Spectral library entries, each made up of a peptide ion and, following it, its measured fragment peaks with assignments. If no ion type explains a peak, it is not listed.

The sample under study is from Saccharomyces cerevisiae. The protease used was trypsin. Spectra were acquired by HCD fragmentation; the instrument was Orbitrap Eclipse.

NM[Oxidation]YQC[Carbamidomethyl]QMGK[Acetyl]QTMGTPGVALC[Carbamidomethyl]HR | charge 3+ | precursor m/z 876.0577
175.120 27 y1
228.135 8 int(GVA)
262.086 26 b2
425.149 10 b3
455.241 33 y8(2+)
472.211 12 y3
553.210 13 b4
585.293 12 y4
656.332 21 y5
713.246 7 b5
812.425 12 y7
909.473 100 y8
1037.484 8 y18(2+)
1067.543 40 y10
1198.589 15 y11
1299.628 17 y12
1427.685 9 y13
Certainty: 99%

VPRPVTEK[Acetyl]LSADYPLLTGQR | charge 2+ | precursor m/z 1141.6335
158.092 4 y1-NH3
175.120 18 y1
335.221 4 b3-H2O
336.205 6 b3-NH3
353.231 12 b3
360.201 6 y3
444.221 5 y4-NH3
461.247 4 y4
767.447 8 y7-NH3
779.443 10 b7
784.469 15 y7
947.533 100 y8
1035.055 5 y18-NH3(2+)
1043.569 5 y18(2+)
1044.557 4 y9-H2O
1132.627 13 parent-H2O(2+)
1133.125 34 parent-NH3(2+)
1220.638 11 y11
1333.724 7 y12
1335.731 92 b12
1498.797 11 b13
1503.828 12 y13
1708.934 6 b15
1733.915 9 y15
1930.034 31 y17
Certainty: 99%

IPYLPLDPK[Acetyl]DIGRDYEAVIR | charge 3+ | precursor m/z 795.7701
175.120 8 y1
183.150 7 a2
211.145 9 b2
233.129 14 int(PY-CO)
261.124 31 int(PY)
271.176 2 y2-NH3
326.172 4 int(PLD)
356.197 2 b3-H2O
374.208 32 b3
439.257 2 int(LPLD)
458.310 3 y4
459.298 7 a4
487.293 9 b4
540.316 3 b9(2+)
596.329 10 y10(2+)
671.366 3 y17(3+)
708.355 4 int(PLDPK[Acetyl]D)
750.417 4 y6
758.078 2 y19(3+)
787.422 68 y13(2+)
844.935 7 y14(2+)
901.478 6 y15(2+)
941.488 4 y16-NH3(2+)
950.004 100 y16(2+)
1006.546 19 y17(2+)
1061.543 2 y9-NH3
1079.620 4 b9
1088.078 18 y18(2+)
1136.604 6 y19(2+)
1191.652 3 y10
Certainty: 99%

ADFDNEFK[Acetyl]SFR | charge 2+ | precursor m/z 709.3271
126.092 20 imm(K(ac)-NH3)
158.093 3 y1-NH3
159.077 16 a2
175.120 24 y1
187.072 29 b2
235.109 24 int(SF)
244.093 7 int(NE)
263.103 22 int(DF)
322.188 15 y2
334.141 5 b3
359.121 4 int(DNE)
377.147 5 int(FDN)
378.131 6 int(DFD)
409.221 62 y3
449.168 9 b4
506.189 5 int(FDNE)
546.185 7 b5-NH3
579.327 55 y4
675.229 5 b6-NH3
692.256 4 b6
726.395 100 y5
837.429 10 y6-H2O
855.438 42 y6
951.467 5 y7-H2O
952.457 9 y7-NH3
969.481 70 y7
1066.498 5 y8-H2O
1067.485 16 y8-NH3
1084.508 74 y8
1214.561 4 y9-NH3
1231.578 15 y9
1346.610 3 y10
Certainty: 99%